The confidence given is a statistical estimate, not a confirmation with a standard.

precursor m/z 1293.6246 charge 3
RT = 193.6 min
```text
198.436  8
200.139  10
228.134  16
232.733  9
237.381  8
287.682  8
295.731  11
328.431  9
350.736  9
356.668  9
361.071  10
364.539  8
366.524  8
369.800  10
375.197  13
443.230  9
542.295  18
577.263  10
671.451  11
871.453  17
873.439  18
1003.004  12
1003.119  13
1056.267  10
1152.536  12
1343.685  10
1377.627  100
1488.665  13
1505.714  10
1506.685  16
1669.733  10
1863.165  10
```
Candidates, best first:
1) NITNVSEIAQELEIILTAEEYQPEYDQQLEEAR | 0.90
Modifications: none
Calculated monoisotopic mass: 3877.8745 Da
Explained intensity: 50%
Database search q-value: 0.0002
Protein: Trigger factor (tig, Q8KB57)
Taxon: Chlorobaculum tepidum
Observed mass: 3877.852 Da
Assignments: y11 1377.627, b5 542.295, y7 873.439, b8 871.453, b2 228.134, y12-NH3 1488.665, y3 375.197, y12 1505.714, a2 200.139, b4 443.230

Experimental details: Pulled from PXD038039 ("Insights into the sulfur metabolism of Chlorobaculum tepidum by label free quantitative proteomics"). The sample under study is from Chlorobaculum tepidum TLS. Protease: trypsin. Peptides were fragmented with HCD.